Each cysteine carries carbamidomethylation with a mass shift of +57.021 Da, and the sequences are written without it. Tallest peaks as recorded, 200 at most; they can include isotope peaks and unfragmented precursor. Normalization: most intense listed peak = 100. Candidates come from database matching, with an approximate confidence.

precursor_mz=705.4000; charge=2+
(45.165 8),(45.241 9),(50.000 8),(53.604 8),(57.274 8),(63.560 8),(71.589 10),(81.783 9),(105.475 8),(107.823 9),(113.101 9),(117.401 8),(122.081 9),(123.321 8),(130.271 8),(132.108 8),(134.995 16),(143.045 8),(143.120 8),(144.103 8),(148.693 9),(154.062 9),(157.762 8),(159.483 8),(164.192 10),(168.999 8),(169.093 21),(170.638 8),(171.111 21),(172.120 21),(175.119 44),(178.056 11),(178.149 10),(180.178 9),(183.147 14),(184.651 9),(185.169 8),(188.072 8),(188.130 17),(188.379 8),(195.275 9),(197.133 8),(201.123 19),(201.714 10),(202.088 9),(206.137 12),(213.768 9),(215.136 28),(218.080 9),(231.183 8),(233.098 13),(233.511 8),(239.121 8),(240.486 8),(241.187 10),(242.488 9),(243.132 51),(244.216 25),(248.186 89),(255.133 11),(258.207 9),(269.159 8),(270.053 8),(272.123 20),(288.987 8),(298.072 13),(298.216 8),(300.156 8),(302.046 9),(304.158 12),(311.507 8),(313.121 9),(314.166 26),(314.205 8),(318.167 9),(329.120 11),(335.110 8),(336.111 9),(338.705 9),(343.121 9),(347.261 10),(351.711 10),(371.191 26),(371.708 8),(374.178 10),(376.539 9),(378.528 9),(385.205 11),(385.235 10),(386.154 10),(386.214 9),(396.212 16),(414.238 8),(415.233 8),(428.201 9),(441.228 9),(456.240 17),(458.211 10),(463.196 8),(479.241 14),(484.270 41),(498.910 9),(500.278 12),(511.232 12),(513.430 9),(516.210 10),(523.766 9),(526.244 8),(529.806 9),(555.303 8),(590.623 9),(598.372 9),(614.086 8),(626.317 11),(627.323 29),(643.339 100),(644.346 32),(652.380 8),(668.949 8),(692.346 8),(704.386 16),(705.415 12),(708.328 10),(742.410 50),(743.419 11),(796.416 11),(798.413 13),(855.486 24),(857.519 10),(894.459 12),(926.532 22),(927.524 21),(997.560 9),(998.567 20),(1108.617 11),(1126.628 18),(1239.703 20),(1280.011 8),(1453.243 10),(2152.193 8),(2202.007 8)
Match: AVLEAALVPLEER 0.99
Mods: none; Calculated mass: 1408.7926 Da; Precursor mass error: -5.1 ppm; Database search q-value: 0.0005; Taxon: Chlamydomonas reinhardtii
Fragment assignments: 643.339 -> y5 | 742.410 -> y6 | 175.119 -> y1 | 484.270 -> b5 | 644.346 -> y5 13C | 855.486 -> y7 | 926.532 -> y8 | 171.111 -> b2 | 272.123 -> internal-EAA | 1239.703 -> y11 | 1126.628 -> y10 | 304.158 -> y2 | 385.205 -> internal-LEAA | 626.317 -> y5-NH3 | 743.419 -> y6 13C | 1108.617 -> y10-H2O | 997.560 -> y9 | 143.120 -> a2 | 371.708 -> y6++ | 555.303 -> b6

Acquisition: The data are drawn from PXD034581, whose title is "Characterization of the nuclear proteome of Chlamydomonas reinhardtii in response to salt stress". Source species: Chlamydomonas reinhardtii. Enzyme used for proteolysis: trypsin. Spectra were acquired on maXis.